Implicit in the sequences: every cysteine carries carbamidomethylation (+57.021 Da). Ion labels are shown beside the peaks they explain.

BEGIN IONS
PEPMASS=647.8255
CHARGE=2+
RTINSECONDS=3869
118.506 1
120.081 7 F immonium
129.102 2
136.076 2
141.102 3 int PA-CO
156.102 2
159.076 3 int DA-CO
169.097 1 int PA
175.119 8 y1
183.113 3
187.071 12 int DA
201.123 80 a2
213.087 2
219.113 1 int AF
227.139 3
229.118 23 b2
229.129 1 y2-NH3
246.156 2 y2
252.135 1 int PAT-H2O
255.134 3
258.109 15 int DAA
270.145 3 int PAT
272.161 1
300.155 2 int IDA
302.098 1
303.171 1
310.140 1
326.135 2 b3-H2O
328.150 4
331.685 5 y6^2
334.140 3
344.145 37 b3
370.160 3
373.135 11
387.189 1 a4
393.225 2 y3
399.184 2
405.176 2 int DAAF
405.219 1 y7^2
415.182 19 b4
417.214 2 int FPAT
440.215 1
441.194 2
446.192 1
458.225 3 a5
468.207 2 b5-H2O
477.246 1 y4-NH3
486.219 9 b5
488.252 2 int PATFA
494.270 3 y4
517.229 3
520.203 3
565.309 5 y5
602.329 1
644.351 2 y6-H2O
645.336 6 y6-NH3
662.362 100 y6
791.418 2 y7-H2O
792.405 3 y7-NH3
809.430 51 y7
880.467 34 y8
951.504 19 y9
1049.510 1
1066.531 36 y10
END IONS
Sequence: DIDAAFPATFAR
Probability: 99%
Theoretical neutral mass: 1293.6354 Da | Matched intensity: 89% | Bonds covered: 10 of 11 | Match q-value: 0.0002 | Stretches of unproven order: D1-I2

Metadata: For digestion, trypsin was used. Fragmentation: HCD; instrument: Orbitrap Exploris 480.